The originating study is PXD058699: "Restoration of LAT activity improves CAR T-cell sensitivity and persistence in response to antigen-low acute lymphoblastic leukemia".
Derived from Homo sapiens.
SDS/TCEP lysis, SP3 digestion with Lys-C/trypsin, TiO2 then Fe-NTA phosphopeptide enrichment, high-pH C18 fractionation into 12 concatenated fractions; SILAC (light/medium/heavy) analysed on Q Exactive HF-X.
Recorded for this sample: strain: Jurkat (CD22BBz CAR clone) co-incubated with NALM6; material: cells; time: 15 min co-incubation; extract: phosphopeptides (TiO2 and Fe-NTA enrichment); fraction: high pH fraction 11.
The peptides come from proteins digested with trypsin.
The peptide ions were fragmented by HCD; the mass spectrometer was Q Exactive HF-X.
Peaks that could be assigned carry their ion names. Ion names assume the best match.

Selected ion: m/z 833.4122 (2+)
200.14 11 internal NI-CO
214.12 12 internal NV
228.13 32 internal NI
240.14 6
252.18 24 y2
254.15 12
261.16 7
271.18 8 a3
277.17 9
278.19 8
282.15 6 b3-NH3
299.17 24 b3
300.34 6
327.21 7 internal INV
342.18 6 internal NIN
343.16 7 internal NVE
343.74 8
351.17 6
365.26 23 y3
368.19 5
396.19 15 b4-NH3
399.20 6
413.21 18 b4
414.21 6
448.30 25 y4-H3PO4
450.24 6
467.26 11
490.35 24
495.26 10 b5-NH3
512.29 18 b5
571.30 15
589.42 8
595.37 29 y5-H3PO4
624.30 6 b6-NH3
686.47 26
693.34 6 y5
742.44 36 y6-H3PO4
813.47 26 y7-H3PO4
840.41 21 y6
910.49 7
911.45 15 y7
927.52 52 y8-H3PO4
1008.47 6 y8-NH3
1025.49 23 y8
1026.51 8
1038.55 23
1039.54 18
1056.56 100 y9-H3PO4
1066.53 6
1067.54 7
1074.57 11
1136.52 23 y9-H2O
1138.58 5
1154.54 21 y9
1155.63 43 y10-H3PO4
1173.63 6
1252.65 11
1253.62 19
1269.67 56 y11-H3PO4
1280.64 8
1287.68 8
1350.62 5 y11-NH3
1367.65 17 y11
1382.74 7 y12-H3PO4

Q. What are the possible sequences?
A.
#1 ANINVENAFFT(+79.97)LAR(+6.02) (prob. 0.99)

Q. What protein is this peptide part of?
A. Ras-related protein Rab-8A (RAB8A, P61006), residues 154 to 167.

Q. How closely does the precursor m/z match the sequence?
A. With a calculated m/z of 833.4082, the error comes to +4.8 ppm.

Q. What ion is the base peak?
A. The m/z 1056.56 peak is y9-H3PO4, meaning the last 9 residues (ENAFFTLAR), charge 1+ after loss of phosphoric acid.